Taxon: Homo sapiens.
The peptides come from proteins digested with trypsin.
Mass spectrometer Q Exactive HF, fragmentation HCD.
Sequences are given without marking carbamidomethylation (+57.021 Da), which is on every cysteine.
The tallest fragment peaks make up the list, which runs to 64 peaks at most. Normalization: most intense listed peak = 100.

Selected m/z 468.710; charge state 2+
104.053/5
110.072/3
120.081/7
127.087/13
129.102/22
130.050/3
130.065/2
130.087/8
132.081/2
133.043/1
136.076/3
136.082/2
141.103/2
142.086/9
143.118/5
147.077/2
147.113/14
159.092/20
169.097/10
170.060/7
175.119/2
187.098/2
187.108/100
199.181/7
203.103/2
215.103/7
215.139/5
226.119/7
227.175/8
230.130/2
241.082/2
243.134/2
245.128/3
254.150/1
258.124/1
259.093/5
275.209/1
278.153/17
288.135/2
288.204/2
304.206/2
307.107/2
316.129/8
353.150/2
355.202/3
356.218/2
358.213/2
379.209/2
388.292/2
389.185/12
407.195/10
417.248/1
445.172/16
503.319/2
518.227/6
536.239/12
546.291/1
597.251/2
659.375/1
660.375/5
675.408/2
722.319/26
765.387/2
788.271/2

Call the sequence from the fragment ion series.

The precursor sits at m/z 468.710 with charge 2+, so the neutral mass is 935.405 Da.

y series (read from the C-terminus; start 19.018, water plus a proton):
y1 147.113: +128.095 = K
y2 278.153: +131.040 = M
y3 407.195: +129.042 = E
y4 536.239: +129.044 = E
y5 722.319: +186.080 = W
MH+ - last y ion: 214.09 = tentatively D + V, order unknown

So far the sequence reads {214.09}WEEMK, with masses in place of the unread parts.

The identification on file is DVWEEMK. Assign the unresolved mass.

DV accounts for the 214.09 gap (calc. 214.095).
The peptide's calculated mass is 935.406 Da.

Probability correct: 99%
Interpreted peaks:
Imm-M: 104.05
y1-H2O: 129.10
y1-NH3: 130.09
y1: 147.11
Imm-W: 159.09
a2: 187.11
b2: 215.10
int EE-H2O: 241.08
int EE: 259.09
y2: 278.15
int WE-CO: 288.14
int WE: 316.13
y5-NH3^2: 353.15
y3-H2O: 389.19
y3: 407.20
int WEE: 445.17
y4-H2O: 518.23
y4: 536.24
y5: 722.32